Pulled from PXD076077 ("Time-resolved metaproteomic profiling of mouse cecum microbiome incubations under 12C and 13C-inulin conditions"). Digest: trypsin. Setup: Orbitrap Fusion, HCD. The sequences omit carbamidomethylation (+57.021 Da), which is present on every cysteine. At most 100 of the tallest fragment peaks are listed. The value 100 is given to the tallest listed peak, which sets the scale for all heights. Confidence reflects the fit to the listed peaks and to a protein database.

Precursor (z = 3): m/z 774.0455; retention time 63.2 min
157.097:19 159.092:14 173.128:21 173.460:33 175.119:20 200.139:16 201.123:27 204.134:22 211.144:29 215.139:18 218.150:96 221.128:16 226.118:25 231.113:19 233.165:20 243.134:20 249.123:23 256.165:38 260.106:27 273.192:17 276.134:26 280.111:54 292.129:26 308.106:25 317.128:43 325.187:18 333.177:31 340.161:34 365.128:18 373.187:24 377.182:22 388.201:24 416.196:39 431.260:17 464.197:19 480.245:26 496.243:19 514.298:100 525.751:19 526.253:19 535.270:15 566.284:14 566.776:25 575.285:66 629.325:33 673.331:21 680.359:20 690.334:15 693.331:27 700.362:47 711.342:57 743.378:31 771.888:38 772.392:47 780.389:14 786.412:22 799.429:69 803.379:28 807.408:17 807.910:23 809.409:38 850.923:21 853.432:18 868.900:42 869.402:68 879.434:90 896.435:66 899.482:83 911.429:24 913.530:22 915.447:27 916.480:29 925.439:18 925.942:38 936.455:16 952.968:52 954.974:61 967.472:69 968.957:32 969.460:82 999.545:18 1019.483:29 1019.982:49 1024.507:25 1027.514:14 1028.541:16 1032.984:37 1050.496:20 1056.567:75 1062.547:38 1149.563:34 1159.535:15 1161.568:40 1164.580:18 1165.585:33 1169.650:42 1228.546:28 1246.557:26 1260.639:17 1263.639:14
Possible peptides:
1) VGVCFGSAGPGAVHLMNGLYDAK, 0.99
Theoretical neutral mass: 2319.1140 Da
Precursor error: +0.3 ppm
Share of listed intensity explained: 29%
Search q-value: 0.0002
Neutral mass: 2319.115 Da
Labelled peaks: 157.10 (b2), 200.14 (y2-H2O), 201.12 (y2-NH3), 218.15 (y2), 226.12 (int(AGP)), 256.17 (b3), 292.13 (int(FGS)), 317.13 (int(GVC)), 325.19 (int(PGAV)), 333.18 (y3), 365.13 (int(CFG)), 388.20 (a4), 416.20 (b4), 464.20 (int(GVCF)), 496.24 (y4), 743.38 (y14²⁺), 771.89 (y15²⁺), 772.39 (y15²⁺ M+1), 780.39 (y7), 807.41 (y16²⁺), 807.91 (y16²⁺ M+1), 850.92 (y17²⁺), 879.43 (y18²⁺), 911.43 (y8), 952.97 (y19²⁺), 1024.51 (y9), 1032.98 (y20²⁺), 1161.57 (y10), 1260.64 (y11)